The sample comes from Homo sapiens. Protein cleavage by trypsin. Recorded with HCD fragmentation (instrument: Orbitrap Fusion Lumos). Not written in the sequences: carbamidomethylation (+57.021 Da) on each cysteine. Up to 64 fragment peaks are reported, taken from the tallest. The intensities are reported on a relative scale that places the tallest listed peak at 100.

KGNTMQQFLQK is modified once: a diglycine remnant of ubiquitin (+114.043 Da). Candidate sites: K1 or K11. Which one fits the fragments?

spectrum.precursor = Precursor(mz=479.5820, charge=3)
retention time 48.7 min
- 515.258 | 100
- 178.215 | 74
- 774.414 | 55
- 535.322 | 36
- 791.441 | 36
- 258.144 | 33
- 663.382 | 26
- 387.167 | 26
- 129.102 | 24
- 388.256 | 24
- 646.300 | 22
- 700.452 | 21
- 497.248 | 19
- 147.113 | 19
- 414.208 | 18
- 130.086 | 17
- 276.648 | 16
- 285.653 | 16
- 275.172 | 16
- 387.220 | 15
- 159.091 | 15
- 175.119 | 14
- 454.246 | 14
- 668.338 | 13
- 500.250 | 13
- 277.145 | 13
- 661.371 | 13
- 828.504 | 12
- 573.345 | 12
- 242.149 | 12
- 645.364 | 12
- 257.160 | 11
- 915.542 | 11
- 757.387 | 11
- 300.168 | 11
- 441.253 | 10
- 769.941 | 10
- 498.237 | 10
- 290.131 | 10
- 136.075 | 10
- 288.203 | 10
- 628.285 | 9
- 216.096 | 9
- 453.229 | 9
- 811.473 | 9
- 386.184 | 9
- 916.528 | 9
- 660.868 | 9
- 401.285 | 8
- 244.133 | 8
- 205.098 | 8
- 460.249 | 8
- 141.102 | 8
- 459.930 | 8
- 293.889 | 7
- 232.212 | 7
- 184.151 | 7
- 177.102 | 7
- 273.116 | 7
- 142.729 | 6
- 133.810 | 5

The modification is located at K1, i.e. K[GG]GNTMQQFLQK. K1 accounts for b4 at 515.258, y4 at 535.322 and y6 at 791.441, which K11 cannot do.

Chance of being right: 0.99
Peak identities: 129.10: y1-H2O, 130.09: y1-NH3, 147.11: y1, 216.10: internal NT, 242.15: internal LQ, 257.16: y2-H2O, 258.14: y2-NH3, 275.17: y2, 300.17: b2, 388.26: y3, 414.21: b3, 453.23: y7-NH3²⁺, 497.25: b4-H2O, 498.24: b4-NH3, 515.26: b4, 535.32: y4, 628.29: b5-H2O, 646.30: b5, 663.38: y5, 774.41: y6-NH3, 791.44: y6